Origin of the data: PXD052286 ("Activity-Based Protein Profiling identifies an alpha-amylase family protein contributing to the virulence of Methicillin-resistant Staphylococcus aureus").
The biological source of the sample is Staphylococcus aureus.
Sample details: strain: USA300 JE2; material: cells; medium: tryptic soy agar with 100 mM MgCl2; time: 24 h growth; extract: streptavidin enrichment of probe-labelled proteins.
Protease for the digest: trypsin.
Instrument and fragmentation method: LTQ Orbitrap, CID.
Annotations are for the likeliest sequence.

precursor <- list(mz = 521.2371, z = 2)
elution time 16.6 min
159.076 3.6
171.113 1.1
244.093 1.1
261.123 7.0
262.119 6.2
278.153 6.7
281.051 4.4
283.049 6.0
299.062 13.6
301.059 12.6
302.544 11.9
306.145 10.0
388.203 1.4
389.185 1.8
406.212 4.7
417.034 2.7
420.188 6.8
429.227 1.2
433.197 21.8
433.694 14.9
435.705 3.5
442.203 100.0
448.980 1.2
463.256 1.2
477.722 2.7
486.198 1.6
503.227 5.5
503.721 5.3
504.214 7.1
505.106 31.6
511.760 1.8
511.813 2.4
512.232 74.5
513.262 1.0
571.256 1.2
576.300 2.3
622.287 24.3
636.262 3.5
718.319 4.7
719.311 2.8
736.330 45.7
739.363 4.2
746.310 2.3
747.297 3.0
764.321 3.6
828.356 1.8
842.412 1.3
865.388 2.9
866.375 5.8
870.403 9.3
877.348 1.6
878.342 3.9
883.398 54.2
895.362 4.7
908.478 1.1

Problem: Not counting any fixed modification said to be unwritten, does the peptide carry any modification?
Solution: Modifications to report: none.

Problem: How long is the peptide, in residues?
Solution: 9 amino acid residues.

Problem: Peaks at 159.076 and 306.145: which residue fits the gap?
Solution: The gap is 147.069, which matches phenylalanine (F), residue mass 147.068.

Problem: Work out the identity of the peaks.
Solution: 159.076 is b(2), 244.093 is int. DQ, 261.123 is y(4)^2, 262.119 is int. FN, 278.153 is y(2), 306.145 is b(3), 388.203 is y(3)-H2O, 389.185 is y(3)-NH3, 406.212 is y(3), 420.188 is b(4), 433.197 is y(7)-H2O^2, 433.694 is y(7)-NH3^2, 442.203 is y(7)^2, 477.722 is y(8)^2, 503.227 is b(5)-H2O, 504.214 is b(5)-NH3, 512.232 is p-H2O^2, 622.287 is y(5), 636.262 is b(6), 718.319 is y(6)-H2O, 736.330 is y(6), 746.310 is b(7)-H2O, 747.297 is b(7)-NH3, 764.321 is b(7), 865.388 is y(7)-H2O, 866.375 is y(7)-NH3, 877.348 is b(8)-H2O, 878.342 is b(8)-NH3, 883.398 is y(7), 895.362 is b(8)

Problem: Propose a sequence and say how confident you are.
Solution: SAFNTDQMK
Estimated probability: 99%

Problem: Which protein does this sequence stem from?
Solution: Ribonucleoside-diphosphate reductase (rir1, Q9Z5C8), residues 646 to 654; it is shared, with other genes numbering 5.

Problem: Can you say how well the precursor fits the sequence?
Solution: Calculated m/z 521.2371 implies an error of 0.0 ppm.

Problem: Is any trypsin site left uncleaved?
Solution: Missed cleavages: none.